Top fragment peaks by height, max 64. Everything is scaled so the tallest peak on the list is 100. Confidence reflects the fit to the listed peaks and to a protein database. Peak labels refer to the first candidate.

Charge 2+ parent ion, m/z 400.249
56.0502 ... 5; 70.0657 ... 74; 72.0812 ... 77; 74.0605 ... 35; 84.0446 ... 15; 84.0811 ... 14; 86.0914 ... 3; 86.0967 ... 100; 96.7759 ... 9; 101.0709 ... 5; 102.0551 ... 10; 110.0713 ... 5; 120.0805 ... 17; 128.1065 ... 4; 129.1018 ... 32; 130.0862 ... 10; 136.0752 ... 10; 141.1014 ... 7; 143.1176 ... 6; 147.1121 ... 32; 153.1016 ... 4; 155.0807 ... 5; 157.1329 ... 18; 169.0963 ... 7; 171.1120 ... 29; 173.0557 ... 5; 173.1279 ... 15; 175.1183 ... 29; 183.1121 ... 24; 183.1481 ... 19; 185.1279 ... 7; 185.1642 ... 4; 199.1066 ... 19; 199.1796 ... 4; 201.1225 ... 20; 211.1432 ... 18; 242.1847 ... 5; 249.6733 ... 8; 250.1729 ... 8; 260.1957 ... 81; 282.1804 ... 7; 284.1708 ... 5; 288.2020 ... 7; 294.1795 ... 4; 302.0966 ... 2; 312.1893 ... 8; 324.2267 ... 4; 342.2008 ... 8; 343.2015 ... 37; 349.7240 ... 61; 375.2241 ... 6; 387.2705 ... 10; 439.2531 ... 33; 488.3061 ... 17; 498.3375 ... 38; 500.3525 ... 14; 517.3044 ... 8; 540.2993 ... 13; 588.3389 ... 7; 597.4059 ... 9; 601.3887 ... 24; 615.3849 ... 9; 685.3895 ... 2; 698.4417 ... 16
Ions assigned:
ion	m/z
y1 +K	147.1121
y2 +I	260.1957
y3 +D	375.2241
y4 +L	488.3061
y5 +L	601.3887
y6 +P	698.4417
y6++	349.7240
b2 +TP	199.1066
b3 +L	312.1893
b5 +LD	540.2993
y1-H2O	129.1018
y1-NH3	130.0862
y2-H2O	242.1847
b3-H2O	294.1795
a1	74.0605
a2	171.1120
PL-CO internal	183.1481
PL internal	211.1432
PLL internal	324.2267
LLD internal	342.2008
PLLD internal	439.2531
imm. P	70.0657
imm. K-NH3	84.0811
imm. L/I	86.0967
Peptide call: TPLLDIK 0.99
PTMs: none; Share of listed intensity explained: 58%; Bonds covered: 6 of 6; Order not fixed by the main ion series: none

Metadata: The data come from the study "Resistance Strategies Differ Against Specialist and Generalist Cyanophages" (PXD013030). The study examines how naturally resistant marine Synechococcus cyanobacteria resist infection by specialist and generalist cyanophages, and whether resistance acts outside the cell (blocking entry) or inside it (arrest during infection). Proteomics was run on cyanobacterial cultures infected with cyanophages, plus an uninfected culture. For digestion, trypsin was used. MS2 spectra: HCD, acquired on Q Exactive.